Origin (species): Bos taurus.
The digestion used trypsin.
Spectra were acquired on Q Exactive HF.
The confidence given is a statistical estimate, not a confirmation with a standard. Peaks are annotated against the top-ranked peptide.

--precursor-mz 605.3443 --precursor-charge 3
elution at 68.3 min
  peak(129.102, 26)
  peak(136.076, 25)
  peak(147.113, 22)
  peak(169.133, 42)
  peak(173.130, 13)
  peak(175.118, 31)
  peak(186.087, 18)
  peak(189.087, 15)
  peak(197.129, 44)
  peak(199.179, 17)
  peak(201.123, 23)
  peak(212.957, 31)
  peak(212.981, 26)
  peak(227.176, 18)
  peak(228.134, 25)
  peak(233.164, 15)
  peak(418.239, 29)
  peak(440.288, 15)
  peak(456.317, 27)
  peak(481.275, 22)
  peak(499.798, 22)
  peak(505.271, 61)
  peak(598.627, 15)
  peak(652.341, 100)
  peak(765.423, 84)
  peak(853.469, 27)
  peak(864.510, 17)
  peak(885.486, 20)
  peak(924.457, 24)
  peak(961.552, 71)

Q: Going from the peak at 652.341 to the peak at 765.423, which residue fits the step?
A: That is a gap of 113.082, so it matches leucine or isoleucine (L/I) (residue mass 113.084).

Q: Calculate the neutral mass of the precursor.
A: 1813.011 Da, which is the difference m/z − 1.00728 multiplied by 3.

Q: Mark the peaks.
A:
ion	m/z
y6	652.341
y7	765.423
y9	961.552
y5	505.271
PV internal	197.129
PV-CO internal	169.133
y1	175.118
y4	418.239
b8	853.469
b2	228.134
y9²⁺	481.275
GQ internal	186.087
b4	440.288

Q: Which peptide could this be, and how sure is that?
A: {"QVVLVGQEPVLFSGSVR": "very strong"}

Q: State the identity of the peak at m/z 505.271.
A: The annotation at m/z 505.271 is y5, which stands for the last 5 residues (SGSVR), charge 1+.

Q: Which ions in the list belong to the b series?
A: b2, b4 and b8.